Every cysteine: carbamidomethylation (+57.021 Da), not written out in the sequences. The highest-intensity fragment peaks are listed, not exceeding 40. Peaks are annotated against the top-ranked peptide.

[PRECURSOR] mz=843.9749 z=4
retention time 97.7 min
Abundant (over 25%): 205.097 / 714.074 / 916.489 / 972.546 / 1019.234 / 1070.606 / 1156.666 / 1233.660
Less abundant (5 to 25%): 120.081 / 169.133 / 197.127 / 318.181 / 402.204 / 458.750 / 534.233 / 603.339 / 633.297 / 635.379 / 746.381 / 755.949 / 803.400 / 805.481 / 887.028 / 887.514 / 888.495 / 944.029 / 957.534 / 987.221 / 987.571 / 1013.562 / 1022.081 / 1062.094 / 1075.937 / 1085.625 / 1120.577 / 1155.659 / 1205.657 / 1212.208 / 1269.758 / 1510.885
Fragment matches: imm. F 120.08, internal PV-CO 169.13, internal PV 197.13, b_2 205.10, b_3 318.18, internal PSPDH 534.23, internal PSPDHV 633.30, y_11^2+ 635.38, y_19^3+ 714.07, y_13^2+ 755.95, y_14^2+ 805.48, y_16^2+ 944.03, y_8 957.53, y_17^2+ 972.55, y_18-NH3^2+ 1013.56, y_28^3+ 1019.23, y_18^2+ 1022.08, y_19-NH3^2+ 1062.09, y_19^2+ 1070.61, y_30^3+ 1075.94, y_9 1085.63, b_11 1120.58, y_21^2+ 1155.66, y_10 1156.67, y_22^2+ 1212.21, b_12 1233.66, y_11 1269.76, y_13 1510.89
Top hit: FGLPSPDHVLGLPVGNYVQLLAKIDNELVVR
Certainty: very high, 99%
Modifications: none
Molecular formula: C156H250N40O43
Theoretical neutral mass: 3371.8605 Da
Precursor mass error: +2.9 ppm
Matched intensity: 83%
From protein: NADH-cytochrome b5 reductase 2 (CYB5R2, Q6BCY4)

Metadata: Sample species: Homo sapiens. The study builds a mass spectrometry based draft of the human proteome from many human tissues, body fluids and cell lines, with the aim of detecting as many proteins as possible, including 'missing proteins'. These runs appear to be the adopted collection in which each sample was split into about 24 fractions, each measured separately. The digesting enzyme was trypsin. Dissociation method: HCD.